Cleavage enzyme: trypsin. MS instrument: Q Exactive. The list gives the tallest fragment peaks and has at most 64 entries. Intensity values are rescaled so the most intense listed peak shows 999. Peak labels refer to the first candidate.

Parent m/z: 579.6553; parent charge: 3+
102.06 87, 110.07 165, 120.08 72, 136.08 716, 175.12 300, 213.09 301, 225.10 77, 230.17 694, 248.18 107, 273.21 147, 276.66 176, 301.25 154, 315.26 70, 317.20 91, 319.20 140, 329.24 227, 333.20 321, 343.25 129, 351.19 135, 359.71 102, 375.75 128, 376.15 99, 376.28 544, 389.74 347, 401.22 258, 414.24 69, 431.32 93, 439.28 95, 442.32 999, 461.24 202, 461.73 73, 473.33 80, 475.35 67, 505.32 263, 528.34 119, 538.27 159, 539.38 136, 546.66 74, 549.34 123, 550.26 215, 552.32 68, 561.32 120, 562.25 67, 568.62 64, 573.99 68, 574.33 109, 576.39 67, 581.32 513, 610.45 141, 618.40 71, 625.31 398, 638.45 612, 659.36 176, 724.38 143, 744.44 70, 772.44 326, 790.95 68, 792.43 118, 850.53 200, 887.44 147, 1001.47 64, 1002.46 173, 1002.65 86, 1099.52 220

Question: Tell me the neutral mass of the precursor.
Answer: The calculation (m/z − 1.00728) × 3 returns 1735.944 Da.

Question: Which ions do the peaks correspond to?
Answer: 175.12 (y1), 401.22 (y3), 538.27 (y4), 625.31 (y5), 724.38 (y6), 887.44 (y7), 1002.46 (y8), 1099.52 (y9), 550.26 (y9++), 329.24 (b1), 442.32 (b2), 539.38 (b3), 638.45 (b4), 850.53 (b6), 301.25 (a1), 610.45 (a4), 213.09 (internal PD), 225.10 (internal SH), 376.15 (internal PDY), 562.25 (internal PDYVS), 102.06 (immonium E), 110.07 (immonium H), 136.08 (immonium Y), 230.17 (cleaved tag)

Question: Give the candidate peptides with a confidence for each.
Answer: [TMT6plex]-VLPVPDYVSHPER
Confidence: 99%